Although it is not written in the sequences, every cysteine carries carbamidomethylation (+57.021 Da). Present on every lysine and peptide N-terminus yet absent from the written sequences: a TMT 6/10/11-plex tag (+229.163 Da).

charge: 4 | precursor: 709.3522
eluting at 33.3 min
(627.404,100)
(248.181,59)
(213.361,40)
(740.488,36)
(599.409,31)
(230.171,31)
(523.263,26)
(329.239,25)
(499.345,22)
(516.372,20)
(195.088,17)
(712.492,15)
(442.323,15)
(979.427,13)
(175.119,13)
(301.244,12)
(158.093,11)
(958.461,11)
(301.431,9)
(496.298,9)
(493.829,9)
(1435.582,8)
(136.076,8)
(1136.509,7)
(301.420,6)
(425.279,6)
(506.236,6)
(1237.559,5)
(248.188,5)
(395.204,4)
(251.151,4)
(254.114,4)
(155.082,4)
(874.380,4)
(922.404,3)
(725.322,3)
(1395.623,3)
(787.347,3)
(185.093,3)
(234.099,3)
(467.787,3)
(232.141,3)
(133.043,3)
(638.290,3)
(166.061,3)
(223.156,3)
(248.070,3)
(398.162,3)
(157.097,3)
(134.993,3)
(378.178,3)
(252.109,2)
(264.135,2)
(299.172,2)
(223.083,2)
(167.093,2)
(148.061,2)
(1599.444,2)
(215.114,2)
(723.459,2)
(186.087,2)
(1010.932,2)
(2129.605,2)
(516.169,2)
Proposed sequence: VLGQLHGGPSSCSATGTNRSDQYGR
Confidence: 99%
Other possibilities: none
PTMs: only the fixed ones
Formula: C113[13C]4H189N38[15N]O41S
Calculated mass: 2833.3728 Da
Matched intensity: 69%
Bonds covered: 14 of 24
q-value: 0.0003
Source protein: Protease 1 (P15636)
Taxon: Achromobacter lyticus
Measured neutral mass: 2833.380 Da
Fragment assignments: imm. C(cam) = 133.043, imm. Y = 136.076, internal GP = 155.082, internal PS-CO = 157.097, y1-NH3 = 158.093, internal HG-CO = 167.093, y1 = 175.119, internal PS = 185.093, internal GQ = 186.087, internal HG = 195.088, y2-NH3 = 215.114, internal LH-CO = 223.156, whole tag = 230.171, y2 = 232.141, internal SC = 248.070, internal LH = 251.151, internal HGG = 252.109, internal LGQ = 299.172, a1 = 301.244, b1 = 329.239, y3-NH3 = 378.178, y3 = 395.204, b2 = 442.323, b7²⁺ = 467.787, b8²⁺ = 496.298, b3 = 499.345, y4-NH3 = 506.236, y4 = 523.263, a4 = 599.409, b4 = 627.404, y5 = 638.290, a5 = 712.492, b5-NH3 = 723.459, y6 = 725.322, b5 = 740.488, y17²⁺ = 922.404, y19²⁺ = 979.427, y10-NH3 = 1136.509, y11-NH3 = 1237.559, y13-NH3 = 1395.623

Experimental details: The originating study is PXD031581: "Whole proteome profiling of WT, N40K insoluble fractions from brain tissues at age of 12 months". Source organism: Mus musculus. Sample conditions: run type: fraction series; material: hippocampus; time: 12 months of age; extract: RIPA-insoluble fraction (8 M urea, 2% SDS); tmt mix: wild type and N40K transgenic; fraction: 15. Digest: trypsin. Spectra from Q Exactive HF, fragmentation method HCD.